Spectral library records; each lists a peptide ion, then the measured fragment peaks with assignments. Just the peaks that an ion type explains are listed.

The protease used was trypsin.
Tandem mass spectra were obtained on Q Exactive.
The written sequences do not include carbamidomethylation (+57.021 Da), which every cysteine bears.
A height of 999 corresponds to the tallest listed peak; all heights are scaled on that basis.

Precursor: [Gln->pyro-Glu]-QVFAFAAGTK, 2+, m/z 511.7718
101.071 (11) (imm. Q)
120.081 (999) (imm. F)
129.103 (64) (y1-H2O)
130.087 (41) (y1-NH3)
143.082 (19) (internal AA)
147.113 (65) (y1)
159.077 (12) (internal GT)
183.114 (79) (a2)
191.118 (114) (internal FA-CO)
211.108 (15) (b2)
219.114 (55) (internal FA)
230.150 (13) (y2-H2O)
248.161 (39) (y2)
287.171 (11) (y3-H2O)
290.151 (24) (internal AFA)
305.182 (91) (y3)
358.176 (125) (b3)
376.220 (90) (y4)
429.213 (13) (b4)
447.260 (137) (y5)
594.327 (135) (y6)
665.361 (79) (y7)
Estimated confidence: almost certain

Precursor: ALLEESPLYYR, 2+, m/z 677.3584
102.056 (97) (imm. E)
136.076 (394) (imm. Y)
157.134 (878) (a2)
175.119 (326) (y1)
183.150 (109) (internal PL-CO)
185.129 (649) (b2)
211.145 (129) (internal PL)
215.140 (477) (internal LE-CO)
243.134 (292) (internal LE)
249.161 (134) (internal LY-CO)
277.155 (70) (internal LY)
298.177 (144) (internal SPL)
298.213 (86) (b3)
321.156 (72) (y2-NH3)
338.182 (125) (y2)
374.207 (71) (internal PLY)
484.218 (72) (y3-NH3)
501.247 (159) (y3)
694.356 (79) (y5-NH3)
711.384 (623) (y5)
798.418 (680) (y6)
909.443 (102) (y7-H2O)
927.460 (856) (y7)
1038.491 (272) (y8-H2O)
1056.500 (999) (y8)
1169.593 (284) (y9)
Estimated confidence: almost certain